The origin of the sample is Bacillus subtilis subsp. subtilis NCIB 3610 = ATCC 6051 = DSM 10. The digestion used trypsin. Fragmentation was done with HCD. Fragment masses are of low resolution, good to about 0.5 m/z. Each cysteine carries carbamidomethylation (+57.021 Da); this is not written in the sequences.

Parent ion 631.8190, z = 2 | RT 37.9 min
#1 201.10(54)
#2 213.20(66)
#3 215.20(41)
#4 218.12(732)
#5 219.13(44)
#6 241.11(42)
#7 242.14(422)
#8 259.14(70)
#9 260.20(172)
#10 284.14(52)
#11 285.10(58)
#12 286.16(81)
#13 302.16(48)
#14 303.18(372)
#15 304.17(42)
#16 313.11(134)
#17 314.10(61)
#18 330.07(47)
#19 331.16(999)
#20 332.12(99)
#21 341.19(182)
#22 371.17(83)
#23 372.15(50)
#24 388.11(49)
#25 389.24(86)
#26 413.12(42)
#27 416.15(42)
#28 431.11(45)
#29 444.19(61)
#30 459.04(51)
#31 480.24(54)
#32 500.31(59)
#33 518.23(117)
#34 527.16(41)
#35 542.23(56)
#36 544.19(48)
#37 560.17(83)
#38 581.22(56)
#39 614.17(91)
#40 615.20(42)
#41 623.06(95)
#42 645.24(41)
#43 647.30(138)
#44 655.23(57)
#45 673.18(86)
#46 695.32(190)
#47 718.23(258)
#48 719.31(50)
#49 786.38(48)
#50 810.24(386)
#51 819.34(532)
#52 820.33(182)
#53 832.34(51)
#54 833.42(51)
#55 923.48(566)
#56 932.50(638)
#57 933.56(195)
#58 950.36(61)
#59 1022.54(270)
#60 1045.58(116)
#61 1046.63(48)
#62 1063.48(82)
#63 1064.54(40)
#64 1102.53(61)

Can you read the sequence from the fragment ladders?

Precursor m/z = 631.8190, charge = 2+, neutral mass = 1261.623 Da.

Beginning at water plus a proton (19.018), read the y ions from the C-terminus:
y2 260.20: +241.18 = possibly K/Q + L/I
y3 389.24: +129.04 = E
y4 518.23: +128.99 = E
y5 647.30: +129.07 = E
y6 718.23: +70.93 = A
y7 819.34: +101.11 = T
y8 932.50: +113.16 = L/I
y9 1045.58: +113.08 = L/I
y10 1102.53: +56.95 = G
Whole peptide (MH+) minus the last y ion: 160.10 = C(+57.02)

Here is the b series, read from the N-terminus and starting from a proton (1.007):
b2 218.12: +217.11 = possibly C(+57.02) + G
b3 331.16: +113.04 = L/I
b4 444.19: +113.03 = L/I

So far the sequence reads CGLLTAEEE(241.18 Da), with masses in place of the unread parts. Read L as L or I.

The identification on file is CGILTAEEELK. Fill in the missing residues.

LK weighs 241.179, for the gap of 241.18.
Its calculated mass is 1261.622 Da, and the precursor gives 1261.623.

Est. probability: 99%
Fragment ions: 218.12 [b2], 242.14 [y2-18], 260.20 [y2], 303.18 [a3], 313.11 [b3-18], 331.16 [b3], 371.17 [y3-18], 389.24 [y3], 416.15 [a4], 444.19 [b4], 500.31 [y4-18], 518.23 [y4], 623.06 [prec-18^2], 647.30 [y5], 718.23 [y6], 719.31 [y6 13C], 819.34 [y7], 820.33 [y7 13C], 932.50 [y8], 933.56 [y8 13C], 1045.58 [y9], 1046.63 [y9 13C], 1102.53 [y10]